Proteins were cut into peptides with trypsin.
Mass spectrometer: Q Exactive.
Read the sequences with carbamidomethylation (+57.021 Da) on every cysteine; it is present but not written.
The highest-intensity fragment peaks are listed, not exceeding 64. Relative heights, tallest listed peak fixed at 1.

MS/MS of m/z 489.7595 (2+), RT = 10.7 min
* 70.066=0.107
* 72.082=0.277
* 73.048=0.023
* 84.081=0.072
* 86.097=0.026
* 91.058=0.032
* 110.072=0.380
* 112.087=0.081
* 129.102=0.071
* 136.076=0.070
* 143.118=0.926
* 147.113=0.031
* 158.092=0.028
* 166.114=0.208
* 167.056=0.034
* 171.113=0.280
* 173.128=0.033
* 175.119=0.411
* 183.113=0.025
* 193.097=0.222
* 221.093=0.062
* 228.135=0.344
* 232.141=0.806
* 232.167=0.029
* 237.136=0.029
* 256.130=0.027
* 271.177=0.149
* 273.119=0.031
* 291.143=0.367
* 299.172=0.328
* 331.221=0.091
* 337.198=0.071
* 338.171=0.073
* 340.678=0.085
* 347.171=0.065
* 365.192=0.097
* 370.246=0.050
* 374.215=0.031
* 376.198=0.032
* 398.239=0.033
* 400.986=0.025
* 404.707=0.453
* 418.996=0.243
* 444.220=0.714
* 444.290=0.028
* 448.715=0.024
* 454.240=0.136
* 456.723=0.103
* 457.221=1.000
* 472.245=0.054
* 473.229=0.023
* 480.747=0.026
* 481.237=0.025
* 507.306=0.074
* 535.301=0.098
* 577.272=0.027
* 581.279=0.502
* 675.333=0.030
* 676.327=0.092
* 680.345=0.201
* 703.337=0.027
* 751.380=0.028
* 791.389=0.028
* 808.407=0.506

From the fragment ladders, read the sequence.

Given a precursor m/z of 489.7595 and a charge of 2+, the neutral mass equals 977.504 Da.

y ladder (C-terminus first), start = water + proton (19.018):
y1 175.119: +156.101 = R
y2 232.141: +57.022 = G
y3 347.171: +115.030 = D
y4 444.220: +97.049 = P
y5 581.279: +137.059 = H
y6 680.345: +99.066 = V
y7 751.380: +71.035 = A
y8 808.407: +57.027 = G
Last y ion to MH+: 170.10 = tentatively A + V, or G + L/I, order unknown

b ions read from the N-terminal end; the starting point is a proton (1.007):
b2 171.113: +170.106 = tentatively A + V, or G + L/I, order unknown
b3 228.135: +57.022 = G
b4 299.172: +71.037 = A
b5 398.239: +99.067 = V
b6 535.301: +137.062 = H

So far the sequence reads {170.106}GAVHPDGR, with masses in place of the unread parts.

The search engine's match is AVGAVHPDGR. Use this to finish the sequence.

AV accounts for the 170.106 gap (calc. 170.106).
Calculated mass 977.504 Da; observed 977.504 Da.

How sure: 0.99
Annotated peaks: {"P immonium": 70.066, "V immonium": 72.082, "H immonium": 110.072, "R-NH3 immonium": 112.087, "a2": 143.118, "y1-NH3": 158.092, "b2": 171.113, "y1": 175.119, "b3": 228.135, "y2": 232.141, "internal VH": 237.136, "a4": 271.177, "y5^2": 291.143, "b4": 299.172, "y6^2": 340.678, "y3": 347.171, "b8-H2O^2": 365.192, "a5": 370.246, "y7^2": 376.198, "b5": 398.239, "y8^2": 404.707, "y4": 444.220, "y9^2": 454.240, "a6": 507.306, "b6": 535.301, "y5": 581.279, "y6": 680.345, "y7": 751.380, "y8": 808.407}